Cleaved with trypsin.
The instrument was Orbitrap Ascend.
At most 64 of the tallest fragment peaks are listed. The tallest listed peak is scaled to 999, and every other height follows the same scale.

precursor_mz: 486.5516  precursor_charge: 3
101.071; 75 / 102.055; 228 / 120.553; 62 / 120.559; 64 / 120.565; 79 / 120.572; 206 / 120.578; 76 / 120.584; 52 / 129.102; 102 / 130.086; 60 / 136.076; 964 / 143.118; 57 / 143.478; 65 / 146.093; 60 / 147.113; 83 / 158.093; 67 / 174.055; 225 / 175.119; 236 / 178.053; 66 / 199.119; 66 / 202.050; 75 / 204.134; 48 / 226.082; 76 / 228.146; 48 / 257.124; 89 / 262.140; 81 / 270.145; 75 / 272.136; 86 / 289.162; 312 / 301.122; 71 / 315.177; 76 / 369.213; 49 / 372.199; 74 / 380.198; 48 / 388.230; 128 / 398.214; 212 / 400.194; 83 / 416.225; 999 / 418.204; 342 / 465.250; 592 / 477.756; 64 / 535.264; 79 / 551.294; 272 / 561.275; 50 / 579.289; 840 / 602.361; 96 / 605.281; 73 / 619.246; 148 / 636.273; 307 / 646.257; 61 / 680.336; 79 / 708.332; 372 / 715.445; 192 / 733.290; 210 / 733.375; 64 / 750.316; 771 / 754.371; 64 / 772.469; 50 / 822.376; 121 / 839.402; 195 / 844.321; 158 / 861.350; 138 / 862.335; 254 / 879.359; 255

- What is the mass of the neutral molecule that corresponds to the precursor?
  M = (m/z − 1.00728) × 3 = 1456.633 Da.

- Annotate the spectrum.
  imm E (102.055); imm Y (136.076); b3++ (158.093); y1 (175.119); b2 (228.146); y2-NH3 (272.136); y2 (289.162); b3 (315.177); a4 (388.230); b4-H2O (398.214); y3-H2O (400.194); b4 (416.225); y3 (418.204); a5 (551.294); b5-H2O (561.275); b5 (579.289); y4-NH3 (619.246); y4 (636.273); a6 (680.336); b6 (708.332); y5-NH3 (733.290); y5 (750.316); b7 (822.376); y6-H2O (861.350); y6-NH3 (862.335); y6 (879.359)

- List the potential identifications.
  RASTYENW(diox)ENR
P(correct): 0.90

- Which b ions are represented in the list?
  b2, b3, b4, b5, b6 and b7.

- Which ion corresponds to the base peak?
  m/z 416.225 = b4; the first 4 residues (RAST), charge 1+.

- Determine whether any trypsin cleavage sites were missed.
  The count is 1, after R1.

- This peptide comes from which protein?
  Condensin complex subunit 1 (dpy-28, Q9U2M1), residues 96 to 106.